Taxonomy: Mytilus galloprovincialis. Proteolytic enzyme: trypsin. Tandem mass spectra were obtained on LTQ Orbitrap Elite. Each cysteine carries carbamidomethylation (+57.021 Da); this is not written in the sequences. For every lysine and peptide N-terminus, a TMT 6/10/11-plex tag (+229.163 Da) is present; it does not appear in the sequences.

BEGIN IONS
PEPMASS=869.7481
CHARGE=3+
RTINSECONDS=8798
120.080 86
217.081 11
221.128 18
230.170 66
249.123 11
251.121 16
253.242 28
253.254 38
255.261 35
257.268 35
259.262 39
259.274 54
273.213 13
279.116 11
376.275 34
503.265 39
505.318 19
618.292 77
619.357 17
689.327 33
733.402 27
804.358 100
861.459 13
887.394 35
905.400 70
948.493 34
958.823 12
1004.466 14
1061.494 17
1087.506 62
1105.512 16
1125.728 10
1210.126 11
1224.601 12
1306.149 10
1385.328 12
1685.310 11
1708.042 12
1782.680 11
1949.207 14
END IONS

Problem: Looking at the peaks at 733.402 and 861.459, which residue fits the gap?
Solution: A residue mass of 128.059, that of glutamine (Q), matches the observed gap of 128.057.

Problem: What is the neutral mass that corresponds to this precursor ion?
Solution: It is 2606.222 Da, since (m/z − 1.00728) × 3 gives that value.

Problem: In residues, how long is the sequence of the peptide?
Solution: A total of 19 residues.

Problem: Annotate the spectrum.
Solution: 376.275 y1 +K; 505.318 y2 +E; 619.357 y3 +N; 733.402 y4 +N; 861.459 y5 +Q; 948.493 y6 +S; 1224.601 y8 +FE; 503.265 b3 +ASD; 618.292 b4 +N[Deamidated]; 689.327 b5 +A; 804.358 b6 +D; 905.400 b7 +T; 1004.466 b8 +V; 1105.512 b9 +T; 887.394 b7-H2O; 1087.506 b9-H2O; 273.213 a1; 217.081 int DT; 221.128 int TF-CO; 249.123 int TF; 251.121 int FM-CO; 279.116 int FM; 120.080 immonium F; 230.170 tag ion

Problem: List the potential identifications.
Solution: {"ASDN[Deamidated]ADTVTFMFESQNNEK": "99%"}

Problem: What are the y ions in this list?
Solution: y1, y2, y3, y4, y5, y6 and y8.